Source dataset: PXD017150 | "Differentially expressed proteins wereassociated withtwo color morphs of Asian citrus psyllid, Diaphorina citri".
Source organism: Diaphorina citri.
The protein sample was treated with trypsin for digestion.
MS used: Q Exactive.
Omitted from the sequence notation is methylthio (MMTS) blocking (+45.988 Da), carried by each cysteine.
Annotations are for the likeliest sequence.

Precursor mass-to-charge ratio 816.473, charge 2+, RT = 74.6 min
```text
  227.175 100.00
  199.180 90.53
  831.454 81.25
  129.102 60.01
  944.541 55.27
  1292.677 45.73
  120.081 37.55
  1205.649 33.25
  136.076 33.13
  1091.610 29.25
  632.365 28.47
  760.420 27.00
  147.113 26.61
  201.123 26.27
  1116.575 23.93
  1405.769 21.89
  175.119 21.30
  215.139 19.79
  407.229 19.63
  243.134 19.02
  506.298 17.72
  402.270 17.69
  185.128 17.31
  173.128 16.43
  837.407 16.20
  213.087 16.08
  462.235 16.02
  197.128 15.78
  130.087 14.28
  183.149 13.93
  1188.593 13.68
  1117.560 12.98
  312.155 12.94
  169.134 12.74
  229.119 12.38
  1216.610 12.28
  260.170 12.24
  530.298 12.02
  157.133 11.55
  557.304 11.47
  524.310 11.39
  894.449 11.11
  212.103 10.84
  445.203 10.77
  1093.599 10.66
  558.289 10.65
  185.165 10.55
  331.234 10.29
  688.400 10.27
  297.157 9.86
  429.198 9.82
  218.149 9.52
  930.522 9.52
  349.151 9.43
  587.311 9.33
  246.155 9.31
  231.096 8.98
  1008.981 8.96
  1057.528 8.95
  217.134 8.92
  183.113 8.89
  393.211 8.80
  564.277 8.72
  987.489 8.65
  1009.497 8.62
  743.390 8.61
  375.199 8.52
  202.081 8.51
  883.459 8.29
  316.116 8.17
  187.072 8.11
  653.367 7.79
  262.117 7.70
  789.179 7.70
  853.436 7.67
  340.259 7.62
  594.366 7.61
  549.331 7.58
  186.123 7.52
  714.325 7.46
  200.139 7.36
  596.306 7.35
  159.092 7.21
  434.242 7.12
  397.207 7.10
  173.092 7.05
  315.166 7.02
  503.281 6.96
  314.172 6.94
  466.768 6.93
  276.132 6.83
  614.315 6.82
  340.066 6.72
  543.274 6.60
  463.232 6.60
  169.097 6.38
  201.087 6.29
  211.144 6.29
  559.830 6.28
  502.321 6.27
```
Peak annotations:
| m/z | ion |
|---|---|
| 120.081 | F immonium |
| 129.102 | y1-H2O |
| 130.087 | y1-NH3 |
| 147.113 | y1 |
| 157.133 | int LA-CO |
| 173.092 | int EA-CO |
| 185.128 | int LA |
| 199.180 | a2 |
| 200.139 | y2-H2O |
| 201.087 | int EA |
| 201.123 | y2-NH3 |
| 202.081 | int SN |
| 213.087 | int TE-H2O |
| 218.149 | y2 |
| 227.175 | b2 |
| 231.096 | int TE |
| 262.117 | int NF |
| 297.157 | int LSN-H2O |
| 314.172 | int EAL |
| 315.166 | int LSN |
| 331.234 | y3 |
| 340.259 | b3 |
| 349.151 | int SNF |
| 375.199 | int NFL |
| 402.270 | y4 |
| 407.229 | y8-H2O 2+ |
| 462.235 | int LSNF |
| 524.310 | b5-NH3 |
| 632.365 | y6 |
| 688.400 | b6 |
| 743.390 | y7-NH3 |
| 760.420 | y7 |
| 831.454 | y8 |
| 944.541 | y9 |
| 1091.610 | y10 |
| 1205.649 | y11 |
| 1292.677 | y12 |
| 1405.769 | y13 |
Candidate peptides:
  ILLSNFLAQTEALAK, 99%
Modified residues: none
Elemental formula: C75H126N18O22
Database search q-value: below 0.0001
Protein: Glucose-6-phosphate isomerase (LOC103514039, A0A1S3DAU5)
Position in protein: 431-445
Order not shown by the fragments: T10-E11